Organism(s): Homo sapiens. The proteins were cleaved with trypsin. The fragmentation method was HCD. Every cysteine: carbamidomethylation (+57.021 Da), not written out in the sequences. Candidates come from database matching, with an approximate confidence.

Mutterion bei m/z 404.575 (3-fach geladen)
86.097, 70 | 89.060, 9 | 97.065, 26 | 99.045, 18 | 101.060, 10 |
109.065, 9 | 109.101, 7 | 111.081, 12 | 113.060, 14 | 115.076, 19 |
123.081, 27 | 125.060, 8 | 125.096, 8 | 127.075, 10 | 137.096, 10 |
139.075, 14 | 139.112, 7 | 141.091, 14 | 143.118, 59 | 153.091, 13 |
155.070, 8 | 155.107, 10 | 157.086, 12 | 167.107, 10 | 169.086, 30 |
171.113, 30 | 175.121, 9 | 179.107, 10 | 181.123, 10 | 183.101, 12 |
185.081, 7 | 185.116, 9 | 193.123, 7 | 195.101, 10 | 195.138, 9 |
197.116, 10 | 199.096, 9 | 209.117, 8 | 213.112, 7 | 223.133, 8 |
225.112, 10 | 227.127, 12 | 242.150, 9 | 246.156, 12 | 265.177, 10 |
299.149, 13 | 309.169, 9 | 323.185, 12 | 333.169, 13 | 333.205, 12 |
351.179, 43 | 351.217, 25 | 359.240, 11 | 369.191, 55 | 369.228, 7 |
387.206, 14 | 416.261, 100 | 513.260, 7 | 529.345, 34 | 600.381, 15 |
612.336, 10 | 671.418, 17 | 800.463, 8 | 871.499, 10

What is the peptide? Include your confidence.
- AVGLAEAALGLAR: 99%

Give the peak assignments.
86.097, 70 Imm-L/I | 89.060, 9 ? | 97.065, 26 ? | 99.045, 18 ? | 101.060, 10 ? |
109.065, 9 ? | 109.101, 7 ? | 111.081, 12 ? | 113.060, 14 ? | 115.076, 19 ? |
123.081, 27 ? | 125.060, 8 ? | 125.096, 8 ? | 127.075, 10 ? | 137.096, 10 ? |
139.075, 14 ? | 139.112, 7 ? | 141.091, 14 ? | 143.118, 59 a2+ | 153.091, 13 ? |
155.070, 8 ? | 155.107, 10 ? | 157.086, 12 ? | 167.107, 10 ? | 169.086, 30 ? |
171.113, 30 b2+ | 175.121, 9 y1+ | 179.107, 10 ? | 181.123, 10 ? | 183.101, 12 ? |
185.081, 7 ? | 185.116, 9 ? | 193.123, 7 ? | 195.101, 10 ? | 195.138, 9 ? |
197.116, 10 ? | 199.096, 9 ? | 209.117, 8 ? | 213.112, 7 ? | 223.133, 8 ? |
225.112, 10 ? | 227.127, 12 ? | 242.150, 9 int GLA | 246.156, 12 y2+ | 265.177, 10 y5++ |
299.149, 13 ? | 309.169, 9 ? | 323.185, 12 ? | 333.169, 13 ? | 333.205, 12 ? |
351.179, 43 ? | 351.217, 25 ? | 359.240, 11 y3+ | 369.191, 55 ? | 369.228, 7 ? |
387.206, 14 ? | 416.261, 100 y4+ | 513.260, 7 ? | 529.345, 34 y5+ | 600.381, 15 y6+ |
612.336, 10 b7+ | 671.418, 17 y7+ | 800.463, 8 y8+ | 871.499, 10 y9+